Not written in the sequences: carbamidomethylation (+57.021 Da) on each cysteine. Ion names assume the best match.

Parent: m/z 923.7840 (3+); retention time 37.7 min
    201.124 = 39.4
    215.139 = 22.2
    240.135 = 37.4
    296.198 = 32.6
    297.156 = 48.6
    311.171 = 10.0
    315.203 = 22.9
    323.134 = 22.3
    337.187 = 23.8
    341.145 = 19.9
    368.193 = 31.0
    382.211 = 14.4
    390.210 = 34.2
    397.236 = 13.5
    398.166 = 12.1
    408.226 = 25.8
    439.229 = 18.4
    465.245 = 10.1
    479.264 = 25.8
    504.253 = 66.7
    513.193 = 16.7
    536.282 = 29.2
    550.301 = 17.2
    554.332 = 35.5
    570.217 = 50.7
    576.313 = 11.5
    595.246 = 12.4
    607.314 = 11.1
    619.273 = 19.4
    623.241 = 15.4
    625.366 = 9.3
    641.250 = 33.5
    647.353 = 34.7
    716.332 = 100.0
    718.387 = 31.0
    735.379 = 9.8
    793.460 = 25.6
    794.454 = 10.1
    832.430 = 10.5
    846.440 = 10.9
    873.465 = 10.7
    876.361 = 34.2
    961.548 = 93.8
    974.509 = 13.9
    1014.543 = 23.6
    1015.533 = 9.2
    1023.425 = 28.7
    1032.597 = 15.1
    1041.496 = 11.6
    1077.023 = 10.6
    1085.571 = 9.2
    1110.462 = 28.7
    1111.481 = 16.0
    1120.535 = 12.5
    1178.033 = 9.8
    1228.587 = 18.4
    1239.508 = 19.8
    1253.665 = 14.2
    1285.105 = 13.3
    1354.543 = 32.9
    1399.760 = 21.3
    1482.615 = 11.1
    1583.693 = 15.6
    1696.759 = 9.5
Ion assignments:
y7 716.33
y5 504.25
b2 201.12
y8 876.36
y4 390.21
y12 1354.54
b3-H2O 296.20
y9 1023.43
y10 1110.46
y11 1239.51
y6 619.27
y23++ 1228.59
y14 1583.69
b10 974.51
y24++ 1285.11
y21++ 1120.54
PN[+0.9840]NA internal 398.17
y19++ 1041.50
y13 1482.62
b9 873.47
y20++ 1077.02
y22++ 1178.03
y15 1696.76
Assignment: VTITDSAGKTVLTKDESFCPN[+0.9840]NASGR
Estimated confidence: 0.90
Close rivals: VTITDSAGKTVLTKDESFCPNN[+0.9840]ASGR (0.05)
The peaks do not settle the modification site.
Calculated monoisotopic mass: 2768.3287 Da | Precursor mass error: +0.5 ppm | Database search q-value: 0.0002 | Measured neutral mass: 2768.330 Da

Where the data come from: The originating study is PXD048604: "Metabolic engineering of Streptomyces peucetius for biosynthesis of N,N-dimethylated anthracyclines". The sample under study is from Streptomyces peucetius subsp. caesius. Proteolytic enzyme: trypsin. How were the spectra acquired? On Q Exactive HF, using HCD.